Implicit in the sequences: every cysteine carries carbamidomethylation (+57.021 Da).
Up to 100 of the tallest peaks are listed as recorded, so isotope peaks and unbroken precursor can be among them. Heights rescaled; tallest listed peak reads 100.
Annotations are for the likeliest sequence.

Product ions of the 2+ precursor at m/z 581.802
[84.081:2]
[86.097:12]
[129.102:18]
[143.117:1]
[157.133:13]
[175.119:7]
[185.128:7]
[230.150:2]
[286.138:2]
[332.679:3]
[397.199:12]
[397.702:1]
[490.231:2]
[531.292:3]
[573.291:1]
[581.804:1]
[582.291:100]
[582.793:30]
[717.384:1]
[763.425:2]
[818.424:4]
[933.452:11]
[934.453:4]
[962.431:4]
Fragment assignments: 175.119: y1; 531.292: y4; 717.384: y5; 818.424: y6; 933.452: y7; 230.150: b2; 573.291: p-NH3++; 581.804: p++; 84.081: imm(K-NH3); 86.097: imm(L/I); 934.453: y7 13C
Top candidate: TKDTWGLWR
Chance of being right: 0.99
Molecular formula: C54H79N15O14
Calculated mass: 1161.5931 Da
Explained intensity: 20%
Protein: FAD-dependent protein C-terminal domain-containing protein (PP_1134, Q88NS1)
Protein's organism: Pseudomonas putida
Order taken from the database: T1-K2, G6-W8

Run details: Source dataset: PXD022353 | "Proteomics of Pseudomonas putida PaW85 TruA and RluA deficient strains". The sample was prepared from Pseudomonas putida KT2440. Recorded for this sample: strain: PaW85 (KT2440 isogenic); material: whole cells; genotype: rluA deletion; medium: M9 glucose + casamino acids; time: mid-log phase. Peptides were produced with trypsin as the protease. Mass spectrometer used: LTQ Orbitrap XL.